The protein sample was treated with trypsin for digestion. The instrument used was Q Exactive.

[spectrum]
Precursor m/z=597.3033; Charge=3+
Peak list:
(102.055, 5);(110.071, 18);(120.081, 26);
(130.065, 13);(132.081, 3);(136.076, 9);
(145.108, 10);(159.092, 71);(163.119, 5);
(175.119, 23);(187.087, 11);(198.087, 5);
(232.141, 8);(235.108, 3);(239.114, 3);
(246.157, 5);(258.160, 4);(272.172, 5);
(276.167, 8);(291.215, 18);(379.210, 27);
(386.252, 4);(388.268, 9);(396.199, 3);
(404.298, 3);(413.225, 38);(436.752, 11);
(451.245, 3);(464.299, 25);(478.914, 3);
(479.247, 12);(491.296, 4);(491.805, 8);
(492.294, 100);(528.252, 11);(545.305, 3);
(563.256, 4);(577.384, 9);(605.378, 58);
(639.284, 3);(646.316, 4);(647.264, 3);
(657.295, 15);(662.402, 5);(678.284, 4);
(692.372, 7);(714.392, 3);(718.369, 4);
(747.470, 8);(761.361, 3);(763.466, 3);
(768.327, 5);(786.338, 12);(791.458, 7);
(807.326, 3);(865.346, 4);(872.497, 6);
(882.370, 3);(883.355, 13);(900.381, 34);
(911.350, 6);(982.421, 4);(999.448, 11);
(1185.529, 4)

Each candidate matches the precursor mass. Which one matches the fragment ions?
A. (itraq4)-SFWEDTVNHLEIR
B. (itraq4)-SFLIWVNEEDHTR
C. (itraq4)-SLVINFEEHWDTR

It's B: (itraq4)-SFLIWVNEEDHTR.

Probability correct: 0.99
Interpreted peaks: 175.119 -> y1; 276.167 -> y2; 413.225 -> y3; 528.252 -> y4; 657.295 -> y5; 786.338 -> y6; 900.381 -> y7; 999.448 -> y8; 1185.529 -> y9; 232.141 -> b1; 379.210 -> b2; 492.294 -> b3; 605.378 -> b4; 791.458 -> b5; 396.199 -> y3-NH3; 639.284 -> y5-H2O; 768.327 -> y6-H2O; 882.370 -> y7-H2O; 883.355 -> y7-NH3; 982.421 -> y8-NH3; 464.299 -> a3; 577.384 -> a4; 763.466 -> a5; 239.114 -> int. HT; 102.055 -> Imm-E; 110.071 -> Imm-H; 120.081 -> Imm-F; 159.092 -> Imm-W; 145.108 -> tag ion